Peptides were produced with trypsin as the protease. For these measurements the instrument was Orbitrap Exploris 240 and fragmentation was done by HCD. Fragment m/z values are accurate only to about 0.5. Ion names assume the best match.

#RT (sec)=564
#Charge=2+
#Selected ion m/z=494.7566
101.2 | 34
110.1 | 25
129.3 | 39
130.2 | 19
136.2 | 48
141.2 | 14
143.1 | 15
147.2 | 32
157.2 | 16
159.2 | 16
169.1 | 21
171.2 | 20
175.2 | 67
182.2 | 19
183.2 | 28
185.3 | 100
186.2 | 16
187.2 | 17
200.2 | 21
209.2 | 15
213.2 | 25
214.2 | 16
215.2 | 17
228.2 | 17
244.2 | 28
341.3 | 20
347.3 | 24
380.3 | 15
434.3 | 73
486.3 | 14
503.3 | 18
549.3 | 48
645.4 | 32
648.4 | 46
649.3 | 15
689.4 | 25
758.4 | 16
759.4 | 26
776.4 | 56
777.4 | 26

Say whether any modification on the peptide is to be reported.
None.

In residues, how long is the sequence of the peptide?
9 residues.

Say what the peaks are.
{"y1": 175.2, "y3": 347.3, "y4": 434.3, "y5": 549.3, "y6": 648.4, "y7": 776.4, "b2": 213.2, "b3": 341.3, "y1-18": 157.2, "y7-18": 758.4, "y7-17": 759.4, "a2": 185.3, "y6 isotope": 649.3, "y7 isotope": 777.4}

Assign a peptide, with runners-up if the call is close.
#1 LVQVDSGDR	0.99

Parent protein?
60S ribosomal protein L7a (409528, A0A7M7R3Q8), residues 206 to 214.

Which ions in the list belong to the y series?
y1, y3, y4, y5, y6 and y7.